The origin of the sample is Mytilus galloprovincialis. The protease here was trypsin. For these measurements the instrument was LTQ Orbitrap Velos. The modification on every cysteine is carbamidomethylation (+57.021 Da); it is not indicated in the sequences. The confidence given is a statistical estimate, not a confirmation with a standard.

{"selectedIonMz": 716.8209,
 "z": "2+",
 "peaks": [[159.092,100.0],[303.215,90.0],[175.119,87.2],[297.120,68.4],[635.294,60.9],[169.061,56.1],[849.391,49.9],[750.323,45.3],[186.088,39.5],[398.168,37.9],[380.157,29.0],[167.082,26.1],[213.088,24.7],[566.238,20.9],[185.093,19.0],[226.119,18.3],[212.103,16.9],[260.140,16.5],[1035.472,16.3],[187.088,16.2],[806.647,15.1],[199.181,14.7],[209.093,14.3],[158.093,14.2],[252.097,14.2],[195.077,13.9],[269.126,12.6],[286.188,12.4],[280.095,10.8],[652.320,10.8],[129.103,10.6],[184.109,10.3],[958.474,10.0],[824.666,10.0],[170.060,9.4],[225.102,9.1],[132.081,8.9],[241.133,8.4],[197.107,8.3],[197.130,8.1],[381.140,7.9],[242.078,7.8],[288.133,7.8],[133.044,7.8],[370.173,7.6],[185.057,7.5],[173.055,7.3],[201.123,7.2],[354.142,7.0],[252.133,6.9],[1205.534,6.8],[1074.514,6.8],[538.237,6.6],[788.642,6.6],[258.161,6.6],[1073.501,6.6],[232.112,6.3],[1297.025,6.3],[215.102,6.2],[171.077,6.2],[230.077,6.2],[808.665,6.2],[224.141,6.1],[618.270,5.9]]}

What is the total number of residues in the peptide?
Its length is 12 residues.

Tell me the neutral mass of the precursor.
A neutral mass of 1431.627 Da follows from (m/z − 1.00728) × 2.

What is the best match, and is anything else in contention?
(pyro)-QGQTWVDGCDKR (prob. 99%)

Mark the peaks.
  133.044 immonium C(cam)
  158.093 y1-NH3
  159.092 immonium W
  169.061 b2
  173.055 int. DG
  175.119 y1
  186.088 int. GQ
  215.102 int. VD
  260.140 int. TW-CO
  269.126 a3
  280.095 b3-NH3
  286.188 y2-NH3
  288.133 int. TW
  297.120 b3
  303.215 y2
  370.173 a4
  380.157 b4-H2O
  381.140 b4-NH3
  398.168 b4
  566.238 b5-H2O
  618.270 y5-NH3
  635.294 y5
  750.323 y6
  849.391 y7
  1035.472 y8

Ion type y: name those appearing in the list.
y1, y2, y5, y6, y7 and y8.

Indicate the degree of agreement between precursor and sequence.
Against the calculated m/z of 716.8173, the error is +5.0 ppm.

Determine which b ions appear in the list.
b2, b3 and b4.

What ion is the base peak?
m/z 159.092 is assigned as immonium W, that is, the immonium ion of tryptophan.